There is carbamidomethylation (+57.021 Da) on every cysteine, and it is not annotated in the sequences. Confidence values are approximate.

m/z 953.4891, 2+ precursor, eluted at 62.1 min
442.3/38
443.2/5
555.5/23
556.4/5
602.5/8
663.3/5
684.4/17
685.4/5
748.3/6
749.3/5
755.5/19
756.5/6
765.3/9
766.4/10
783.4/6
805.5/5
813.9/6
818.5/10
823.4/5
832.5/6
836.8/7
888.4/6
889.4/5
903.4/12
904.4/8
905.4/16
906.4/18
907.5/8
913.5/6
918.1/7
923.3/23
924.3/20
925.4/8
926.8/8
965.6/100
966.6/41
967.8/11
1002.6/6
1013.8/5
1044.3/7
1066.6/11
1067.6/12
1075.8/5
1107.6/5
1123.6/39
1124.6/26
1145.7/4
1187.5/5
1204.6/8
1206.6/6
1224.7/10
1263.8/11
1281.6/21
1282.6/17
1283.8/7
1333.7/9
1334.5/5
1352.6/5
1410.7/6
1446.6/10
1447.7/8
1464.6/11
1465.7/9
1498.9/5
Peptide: FNFSEGTGTPLAELPAVR
Chance of being right: 0.99
Alternative assignments: none
PTMs: none
Molecular formula: C86H132N22O27
Theoretical neutral mass: 1904.9632 Da
Matched intensity: 66%
Backbone bonds with an ion: 10 of 17
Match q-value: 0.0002
Protein: Regulatory subunit of protein kinase a-like protein (TCDM_06738, V5AW13)
Taxon: Trypanosoma cruzi
Precursor neutral mass: 1904.964 Da
Order not fixed by the main ion series: F1-S4, P10-L11, P15-R18
Fragment matches: 442.3 is y4, 443.2 is y4+i, 555.5 is y5, 556.4 is y5+i, 684.4 is y6, 685.4 is y6+i, 755.5 is y7, 756.5 is y7+i, 765.3 is b7-18, 766.4 is b7-17, 783.4 is b7, 813.9 is y16-18^2, 823.4 is b8-17, 913.5 is a9, 923.3 is b9-18, 965.6 is y9, 966.6 is y9+i, 1066.6 is y10, 1123.6 is y11, 1124.6 is y11+i, 1204.6 is b12-18, 1224.7 is y12, 1263.8 is y13-18, 1281.6 is y13, 1282.6 is y13+i, 1333.7 is b13-18, 1410.7 is y14, 1446.6 is b14-18, 1464.6 is b14, 1465.7 is b14+i

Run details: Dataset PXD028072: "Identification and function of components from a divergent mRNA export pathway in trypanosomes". The analysed material came from Trypanosoma cruzi Dm28c. Recorded for this sample: strain: Dm28c; genotype: wild type. Digestion protease: trypsin. Mass spectrometer: LTQ Orbitrap XL ETD. Fragment tolerance: 0.5 m/z.